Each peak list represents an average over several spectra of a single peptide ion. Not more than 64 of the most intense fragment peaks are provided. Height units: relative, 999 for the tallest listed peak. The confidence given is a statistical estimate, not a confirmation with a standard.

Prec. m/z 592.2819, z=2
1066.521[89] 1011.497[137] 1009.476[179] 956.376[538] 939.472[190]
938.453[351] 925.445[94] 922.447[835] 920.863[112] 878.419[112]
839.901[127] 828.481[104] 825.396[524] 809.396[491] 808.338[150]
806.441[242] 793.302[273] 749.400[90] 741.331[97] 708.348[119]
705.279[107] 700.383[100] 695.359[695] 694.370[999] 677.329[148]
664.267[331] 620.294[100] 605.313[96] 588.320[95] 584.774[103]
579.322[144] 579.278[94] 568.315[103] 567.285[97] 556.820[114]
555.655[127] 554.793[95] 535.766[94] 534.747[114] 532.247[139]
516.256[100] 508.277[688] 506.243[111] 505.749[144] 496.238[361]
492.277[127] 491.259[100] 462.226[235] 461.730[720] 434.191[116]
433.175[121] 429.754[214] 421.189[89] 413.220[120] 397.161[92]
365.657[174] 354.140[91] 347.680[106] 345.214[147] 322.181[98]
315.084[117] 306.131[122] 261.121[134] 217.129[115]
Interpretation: SSSPMWYAVR (0.99)
Modified residues: none
Calculated monoisotopic mass: 1182.5492 Da
Share of listed intensity explained: 40%
Bonds covered: 6 of 9
Order not fixed by the main ion series: A8-V9
Annotated peaks:
345.214  y3
347.680  y5^2
413.220  y6^2
461.730  y7^2
462.226  y7^2 M+1
491.259  y4-17
496.238  y8-18^2
508.277  y4
677.329  y5-17
694.370  y5
808.338  y6-17
825.396  y6
922.447  y7
1009.476  b9

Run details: The specimen is from Zea mays. The technique used to fragment the peptides was CID.